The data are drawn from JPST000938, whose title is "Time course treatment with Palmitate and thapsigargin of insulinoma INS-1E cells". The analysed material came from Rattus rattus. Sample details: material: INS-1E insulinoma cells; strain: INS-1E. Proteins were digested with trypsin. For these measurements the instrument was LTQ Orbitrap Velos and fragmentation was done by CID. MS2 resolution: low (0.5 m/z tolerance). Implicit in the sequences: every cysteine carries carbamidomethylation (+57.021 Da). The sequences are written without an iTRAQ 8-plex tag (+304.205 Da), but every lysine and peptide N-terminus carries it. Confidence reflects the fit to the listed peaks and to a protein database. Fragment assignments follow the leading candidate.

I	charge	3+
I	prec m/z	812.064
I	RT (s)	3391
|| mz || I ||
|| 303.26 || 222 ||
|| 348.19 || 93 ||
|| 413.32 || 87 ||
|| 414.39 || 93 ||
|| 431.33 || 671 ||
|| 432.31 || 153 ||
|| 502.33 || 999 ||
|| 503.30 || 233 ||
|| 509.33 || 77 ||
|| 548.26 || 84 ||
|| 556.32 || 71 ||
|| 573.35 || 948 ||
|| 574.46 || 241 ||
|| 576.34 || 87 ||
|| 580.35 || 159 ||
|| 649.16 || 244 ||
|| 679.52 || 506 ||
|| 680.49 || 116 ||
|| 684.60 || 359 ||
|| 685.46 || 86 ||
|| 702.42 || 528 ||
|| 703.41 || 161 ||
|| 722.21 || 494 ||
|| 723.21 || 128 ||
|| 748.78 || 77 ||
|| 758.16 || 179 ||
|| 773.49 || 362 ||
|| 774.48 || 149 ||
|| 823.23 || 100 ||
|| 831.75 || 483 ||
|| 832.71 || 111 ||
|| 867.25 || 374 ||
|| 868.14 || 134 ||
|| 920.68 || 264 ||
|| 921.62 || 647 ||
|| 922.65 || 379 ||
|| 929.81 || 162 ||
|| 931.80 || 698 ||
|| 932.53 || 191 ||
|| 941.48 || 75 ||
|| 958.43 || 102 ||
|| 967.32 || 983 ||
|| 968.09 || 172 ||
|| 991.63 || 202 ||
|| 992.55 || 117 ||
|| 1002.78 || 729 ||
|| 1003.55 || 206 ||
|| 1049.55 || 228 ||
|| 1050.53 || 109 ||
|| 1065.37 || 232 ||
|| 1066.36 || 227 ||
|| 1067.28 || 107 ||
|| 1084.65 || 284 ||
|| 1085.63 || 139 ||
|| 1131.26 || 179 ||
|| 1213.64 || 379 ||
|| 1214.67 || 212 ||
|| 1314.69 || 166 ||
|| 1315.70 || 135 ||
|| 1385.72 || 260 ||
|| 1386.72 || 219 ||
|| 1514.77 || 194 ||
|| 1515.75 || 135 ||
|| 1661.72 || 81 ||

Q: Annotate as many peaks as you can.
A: 303.26 = y2 +QR; 431.33 = y3 +Q; 502.33 = y4 +A; 573.35 = y5 +A; 702.42 = y6 +E; 773.49 = y7 +A; 1049.55 = y9 +EM(ox); 509.33 = b2 +GF; 580.35 = b3 +A; 679.52 = b4 +V; 921.62 = b6 +LE; 1084.65 = b7 +Y; 1213.64 = b8 +E; 1314.69 = b9 +T; 1385.72 = b10 +A; 1514.77 = b11 +E; 758.16 = b11²⁺; 831.75 = b12²⁺ +M(ox); 867.25 = b13²⁺ +A; 931.80 = b14²⁺ +E; 967.32 = b15²⁺ +A; 1002.78 = b16²⁺ +A; 413.32 = y3-H2O; 556.32 = y5-NH3; 649.16 = b9-H2O²⁺; 684.60 = b10-H2O²⁺; 432.31 = y3 isotope; 503.30 = y4 isotope; 574.46 = y5 isotope; 680.49 = b4 isotope; 703.41 = y6 isotope; 774.48 = y7 isotope; 922.65 = b6 isotope; 1050.53 = y9 isotope; 1085.63 = b7 isotope; 1214.67 = b8 isotope; 1315.70 = b9 isotope; 1386.72 = b10 isotope; 1515.75 = b11 isotope

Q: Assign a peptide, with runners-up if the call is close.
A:
* GFAVLEYETAEM(ox)AEAAQQR [confident]

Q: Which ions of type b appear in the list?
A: b2, b3, b4, b6, b7, b8, b9, b10, b11, b12, b13, b14, b15 and b16.

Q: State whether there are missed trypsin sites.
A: Zero missed sites.

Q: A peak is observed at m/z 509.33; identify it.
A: The annotation at m/z 509.33 is b2, which stands for the first 2 residues (GF), charge 1+.